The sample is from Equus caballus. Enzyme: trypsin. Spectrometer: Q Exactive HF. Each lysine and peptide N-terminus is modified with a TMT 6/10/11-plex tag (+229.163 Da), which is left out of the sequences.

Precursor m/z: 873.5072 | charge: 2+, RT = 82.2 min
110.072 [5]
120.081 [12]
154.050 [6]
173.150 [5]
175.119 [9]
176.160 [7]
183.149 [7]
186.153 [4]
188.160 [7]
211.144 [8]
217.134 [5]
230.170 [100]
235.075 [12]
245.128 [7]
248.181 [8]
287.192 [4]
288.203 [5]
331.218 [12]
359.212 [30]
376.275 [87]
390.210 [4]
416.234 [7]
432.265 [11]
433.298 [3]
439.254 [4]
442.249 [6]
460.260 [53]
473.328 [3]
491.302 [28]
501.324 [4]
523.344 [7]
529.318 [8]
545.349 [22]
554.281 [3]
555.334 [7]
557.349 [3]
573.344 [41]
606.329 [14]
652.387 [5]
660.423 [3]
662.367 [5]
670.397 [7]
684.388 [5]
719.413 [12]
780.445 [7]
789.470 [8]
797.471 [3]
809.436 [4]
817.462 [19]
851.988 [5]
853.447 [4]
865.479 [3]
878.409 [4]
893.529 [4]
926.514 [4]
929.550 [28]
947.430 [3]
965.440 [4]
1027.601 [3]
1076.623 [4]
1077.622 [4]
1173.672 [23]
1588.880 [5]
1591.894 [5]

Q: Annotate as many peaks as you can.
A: 376.275 [y1 +K], 491.302 [y2 +D], 606.329 [y3 +D], 719.413 [y4 +I], 929.550 [y6 +PI], 1076.623 [y7 +F], 1173.672 [y8 +P], 359.212 [b1 +E], 460.260 [b2 +T], 573.344 [b3 +L], 670.397 [b4 +P], 817.462 [b5 +F], 1027.601 [b7 +PI], 442.249 [b2-H2O], 555.334 [b3-H2O], 652.387 [b4-H2O], 331.218 [a1], 432.265 [a2], 545.349 [a3], 789.470 [a5], 183.149 [LP-CO internal], 211.144 [LP internal], 217.134 [PF-CO internal], 245.128 [PF internal], 439.254 [PIID internal], 554.281 [PIIDD internal], 120.081 [F immonium], 230.170 [tag ion], 1077.622 [y7 iso1]

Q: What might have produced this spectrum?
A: ETLPFPIIDDK
Conf.: 0.99